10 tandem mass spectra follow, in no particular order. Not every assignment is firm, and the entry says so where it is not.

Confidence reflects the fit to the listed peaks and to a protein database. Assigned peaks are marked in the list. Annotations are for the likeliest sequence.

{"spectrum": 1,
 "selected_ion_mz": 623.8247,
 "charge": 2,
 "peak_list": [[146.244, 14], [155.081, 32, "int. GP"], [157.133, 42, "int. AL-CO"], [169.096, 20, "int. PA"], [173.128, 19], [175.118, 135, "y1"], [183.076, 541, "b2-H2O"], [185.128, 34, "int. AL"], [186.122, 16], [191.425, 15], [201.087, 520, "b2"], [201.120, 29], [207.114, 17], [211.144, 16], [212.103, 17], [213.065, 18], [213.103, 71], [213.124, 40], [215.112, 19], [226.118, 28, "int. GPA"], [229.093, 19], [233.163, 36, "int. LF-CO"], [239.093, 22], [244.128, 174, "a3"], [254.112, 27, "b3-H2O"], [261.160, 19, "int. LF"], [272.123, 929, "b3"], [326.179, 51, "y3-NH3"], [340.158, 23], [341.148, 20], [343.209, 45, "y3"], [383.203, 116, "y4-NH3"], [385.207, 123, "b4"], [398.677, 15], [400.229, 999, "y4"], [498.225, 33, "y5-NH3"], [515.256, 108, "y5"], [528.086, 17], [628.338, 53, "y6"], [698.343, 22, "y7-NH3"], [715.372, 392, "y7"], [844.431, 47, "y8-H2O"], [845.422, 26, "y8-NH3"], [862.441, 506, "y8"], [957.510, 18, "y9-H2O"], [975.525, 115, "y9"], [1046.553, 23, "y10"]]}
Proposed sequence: (ac)-SAALFSLDGPAR (0.99)
Precursor mass error: -0.4 ppm | Protein's organism: Homo sapiens | Order taken from the database: S1-A2, P10-A11

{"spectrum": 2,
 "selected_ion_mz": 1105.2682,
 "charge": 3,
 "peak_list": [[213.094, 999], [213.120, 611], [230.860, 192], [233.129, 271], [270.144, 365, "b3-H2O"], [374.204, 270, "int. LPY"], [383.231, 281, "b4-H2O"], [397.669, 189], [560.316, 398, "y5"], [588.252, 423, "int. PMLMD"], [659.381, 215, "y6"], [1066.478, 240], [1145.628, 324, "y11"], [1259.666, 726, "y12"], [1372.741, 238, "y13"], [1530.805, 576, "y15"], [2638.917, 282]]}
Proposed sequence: LSSLLPYLPMLMDPLVSALNGSQTLVSQGLR (0.60)

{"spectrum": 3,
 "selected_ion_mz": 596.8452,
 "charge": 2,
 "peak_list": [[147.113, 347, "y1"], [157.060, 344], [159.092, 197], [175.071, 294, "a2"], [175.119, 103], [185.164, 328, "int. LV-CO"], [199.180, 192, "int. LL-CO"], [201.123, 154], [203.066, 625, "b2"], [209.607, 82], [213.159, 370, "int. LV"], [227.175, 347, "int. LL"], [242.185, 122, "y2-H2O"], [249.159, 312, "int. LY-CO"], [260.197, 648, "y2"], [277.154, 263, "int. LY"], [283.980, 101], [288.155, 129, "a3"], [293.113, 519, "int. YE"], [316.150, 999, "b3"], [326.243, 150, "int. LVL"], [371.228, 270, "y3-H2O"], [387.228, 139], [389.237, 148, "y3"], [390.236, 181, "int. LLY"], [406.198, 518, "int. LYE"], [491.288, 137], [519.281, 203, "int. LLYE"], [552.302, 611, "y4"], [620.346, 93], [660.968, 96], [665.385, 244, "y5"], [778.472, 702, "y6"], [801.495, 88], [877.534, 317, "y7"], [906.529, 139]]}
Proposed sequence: SDLVLLYELK (0.99)
Precursor mass error: +0.6 ppm | Protein's organism: Homo sapiens | Order taken from the database: S1-D2

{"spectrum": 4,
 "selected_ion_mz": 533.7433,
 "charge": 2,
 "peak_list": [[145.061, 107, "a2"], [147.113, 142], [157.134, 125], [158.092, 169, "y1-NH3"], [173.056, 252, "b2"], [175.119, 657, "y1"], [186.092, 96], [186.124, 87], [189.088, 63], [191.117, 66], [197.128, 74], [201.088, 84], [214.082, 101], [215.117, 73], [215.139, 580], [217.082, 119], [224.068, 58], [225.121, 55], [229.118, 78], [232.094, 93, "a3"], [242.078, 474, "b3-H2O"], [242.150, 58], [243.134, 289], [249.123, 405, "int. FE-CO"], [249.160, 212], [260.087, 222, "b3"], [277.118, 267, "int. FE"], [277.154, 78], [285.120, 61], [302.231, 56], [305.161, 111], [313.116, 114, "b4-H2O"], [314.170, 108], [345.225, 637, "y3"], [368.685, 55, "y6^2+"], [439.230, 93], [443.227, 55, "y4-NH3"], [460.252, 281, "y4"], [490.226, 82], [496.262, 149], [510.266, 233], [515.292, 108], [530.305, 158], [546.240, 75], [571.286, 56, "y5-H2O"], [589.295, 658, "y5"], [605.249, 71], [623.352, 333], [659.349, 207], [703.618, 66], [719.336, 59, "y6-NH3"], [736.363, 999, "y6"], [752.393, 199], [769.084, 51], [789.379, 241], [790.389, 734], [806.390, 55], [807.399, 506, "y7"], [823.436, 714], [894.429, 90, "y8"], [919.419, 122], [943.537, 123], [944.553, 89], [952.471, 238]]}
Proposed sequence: DGSAFEDGLR (0.99)
Precursor mass error: -0.6 ppm | Protein's organism: Homo sapiens | Order taken from the database: D1-G2, G8-L9

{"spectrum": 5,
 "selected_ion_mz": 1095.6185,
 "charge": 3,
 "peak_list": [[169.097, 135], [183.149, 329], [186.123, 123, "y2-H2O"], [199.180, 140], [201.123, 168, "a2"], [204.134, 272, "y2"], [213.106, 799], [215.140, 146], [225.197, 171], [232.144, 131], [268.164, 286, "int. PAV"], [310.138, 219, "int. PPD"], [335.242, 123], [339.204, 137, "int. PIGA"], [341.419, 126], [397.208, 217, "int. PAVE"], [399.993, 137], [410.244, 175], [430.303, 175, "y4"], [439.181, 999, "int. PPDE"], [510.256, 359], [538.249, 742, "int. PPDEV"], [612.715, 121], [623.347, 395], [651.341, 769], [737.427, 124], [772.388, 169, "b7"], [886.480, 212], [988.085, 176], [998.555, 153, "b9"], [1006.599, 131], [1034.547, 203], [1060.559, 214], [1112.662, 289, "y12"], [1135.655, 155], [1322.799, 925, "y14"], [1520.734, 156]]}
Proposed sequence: DLFPAVELLNSIPPDEVIPIGAAIEAGILIGK (0.60)

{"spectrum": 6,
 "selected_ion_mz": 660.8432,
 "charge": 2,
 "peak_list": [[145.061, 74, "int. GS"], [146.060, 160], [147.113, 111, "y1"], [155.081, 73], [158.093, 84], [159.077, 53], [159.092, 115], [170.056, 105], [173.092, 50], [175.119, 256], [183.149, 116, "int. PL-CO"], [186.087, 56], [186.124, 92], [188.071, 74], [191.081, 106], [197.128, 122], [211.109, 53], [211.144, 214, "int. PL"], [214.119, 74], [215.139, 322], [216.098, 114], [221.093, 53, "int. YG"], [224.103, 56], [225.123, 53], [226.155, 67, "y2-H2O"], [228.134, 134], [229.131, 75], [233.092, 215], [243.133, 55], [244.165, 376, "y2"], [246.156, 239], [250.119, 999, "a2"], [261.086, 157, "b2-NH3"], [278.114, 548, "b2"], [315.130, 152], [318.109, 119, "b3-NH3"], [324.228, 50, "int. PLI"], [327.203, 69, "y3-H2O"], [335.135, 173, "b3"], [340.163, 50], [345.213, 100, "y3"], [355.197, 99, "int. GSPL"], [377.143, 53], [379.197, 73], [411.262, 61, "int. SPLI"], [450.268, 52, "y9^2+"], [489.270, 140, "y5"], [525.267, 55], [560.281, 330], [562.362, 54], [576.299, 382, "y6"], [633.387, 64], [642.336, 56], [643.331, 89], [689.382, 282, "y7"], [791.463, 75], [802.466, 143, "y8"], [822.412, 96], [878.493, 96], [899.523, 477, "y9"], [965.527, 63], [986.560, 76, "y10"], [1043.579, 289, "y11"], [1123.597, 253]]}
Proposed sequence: NYGSPLISGSTPK (0.99)
Precursor mass error: -0.2 ppm | Protein's organism: Homo sapiens | Order taken from the database: N1-Y2, G9-S10

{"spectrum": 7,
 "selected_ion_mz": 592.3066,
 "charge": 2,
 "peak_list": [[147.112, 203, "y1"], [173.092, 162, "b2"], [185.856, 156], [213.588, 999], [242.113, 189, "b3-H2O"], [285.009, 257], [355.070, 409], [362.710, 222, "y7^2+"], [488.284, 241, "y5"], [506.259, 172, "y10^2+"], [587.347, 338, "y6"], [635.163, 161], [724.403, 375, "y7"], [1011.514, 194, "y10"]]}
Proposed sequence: ATSAEHVNGGLK (0.90)
Precursor mass error: -0.6 ppm | Protein's organism: Homo sapiens | Order taken from the database: A1-T2, S3-E5, N8-L11

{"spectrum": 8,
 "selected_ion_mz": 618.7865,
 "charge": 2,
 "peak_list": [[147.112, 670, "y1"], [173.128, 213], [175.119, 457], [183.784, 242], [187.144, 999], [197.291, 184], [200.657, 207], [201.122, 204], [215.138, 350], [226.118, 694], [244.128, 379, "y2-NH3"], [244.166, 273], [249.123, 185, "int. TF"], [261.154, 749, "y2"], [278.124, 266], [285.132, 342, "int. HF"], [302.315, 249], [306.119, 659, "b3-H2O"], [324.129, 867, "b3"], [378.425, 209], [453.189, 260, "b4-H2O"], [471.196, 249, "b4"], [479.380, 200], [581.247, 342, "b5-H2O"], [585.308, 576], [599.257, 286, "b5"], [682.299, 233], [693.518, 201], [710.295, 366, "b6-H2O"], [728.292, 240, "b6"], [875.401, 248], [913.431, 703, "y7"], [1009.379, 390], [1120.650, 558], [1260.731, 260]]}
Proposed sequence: EGHFQETFNK (0.99)
Precursor mass error: +1.1 ppm | Protein's organism: Homo sapiens | Order taken from the database: E1-H3, T7-F8

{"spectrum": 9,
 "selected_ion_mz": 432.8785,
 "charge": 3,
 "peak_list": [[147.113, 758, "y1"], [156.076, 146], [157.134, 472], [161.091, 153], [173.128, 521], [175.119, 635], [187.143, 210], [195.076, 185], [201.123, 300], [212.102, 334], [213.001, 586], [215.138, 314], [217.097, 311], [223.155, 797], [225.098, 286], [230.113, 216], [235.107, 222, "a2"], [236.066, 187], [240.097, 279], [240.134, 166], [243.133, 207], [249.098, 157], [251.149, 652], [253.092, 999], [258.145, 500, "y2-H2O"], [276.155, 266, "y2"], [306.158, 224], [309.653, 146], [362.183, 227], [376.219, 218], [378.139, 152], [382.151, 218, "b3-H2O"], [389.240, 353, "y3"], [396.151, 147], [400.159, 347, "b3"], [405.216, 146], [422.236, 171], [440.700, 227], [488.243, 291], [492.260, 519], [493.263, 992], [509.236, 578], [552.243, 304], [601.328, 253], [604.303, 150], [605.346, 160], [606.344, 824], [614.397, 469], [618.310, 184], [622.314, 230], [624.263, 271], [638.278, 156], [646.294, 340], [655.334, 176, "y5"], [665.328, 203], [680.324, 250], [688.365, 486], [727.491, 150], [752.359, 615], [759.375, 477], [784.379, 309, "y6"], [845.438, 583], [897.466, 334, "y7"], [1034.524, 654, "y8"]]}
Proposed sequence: FDHLEEHLEK (0.99)
Precursor mass error: -0.7 ppm | Protein's organism: Homo sapiens | Order taken from the database: F1-D2, E6-H7

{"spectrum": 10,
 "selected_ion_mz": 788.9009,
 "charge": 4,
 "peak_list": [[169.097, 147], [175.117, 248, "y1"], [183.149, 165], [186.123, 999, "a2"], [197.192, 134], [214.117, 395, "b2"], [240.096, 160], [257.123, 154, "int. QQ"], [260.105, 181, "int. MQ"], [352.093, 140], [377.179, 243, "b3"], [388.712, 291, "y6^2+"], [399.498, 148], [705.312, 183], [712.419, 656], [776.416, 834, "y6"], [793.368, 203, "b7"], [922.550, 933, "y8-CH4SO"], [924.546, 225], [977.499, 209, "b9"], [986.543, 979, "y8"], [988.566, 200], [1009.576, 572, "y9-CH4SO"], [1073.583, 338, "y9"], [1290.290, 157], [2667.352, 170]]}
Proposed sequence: NVYTSEVLAVVMQQLM(ox)EQSPLPM(ox)LLMR (0.30); alternatively NVYTSEVLAVVM(ox)QQLMEQSPLPM(ox)LLMR (0.30); alternatively NVYTSEVLAVVMQQLM(ox)EQSPLPMLLM(ox)R (0.15); alternatively NVYTSEVLAVVM(ox)QQLMEQSPLPMLLM(ox)R (0.15)
Too few site-determining ions to place the modification firmly.
Protein's organism: Homo sapiens

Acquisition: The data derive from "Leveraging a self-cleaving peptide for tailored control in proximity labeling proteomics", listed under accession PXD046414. Source species: Homo sapiens. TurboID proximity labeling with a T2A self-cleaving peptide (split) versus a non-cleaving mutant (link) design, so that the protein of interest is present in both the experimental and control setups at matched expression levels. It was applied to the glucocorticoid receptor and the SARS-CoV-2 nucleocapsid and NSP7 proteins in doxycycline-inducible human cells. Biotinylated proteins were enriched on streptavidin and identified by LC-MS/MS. Digest: trypsin. Spectra from Q Exactive HF. Multiply charged fragments may be listed at their singly charged m/z, since the data were charge-deconvoluted.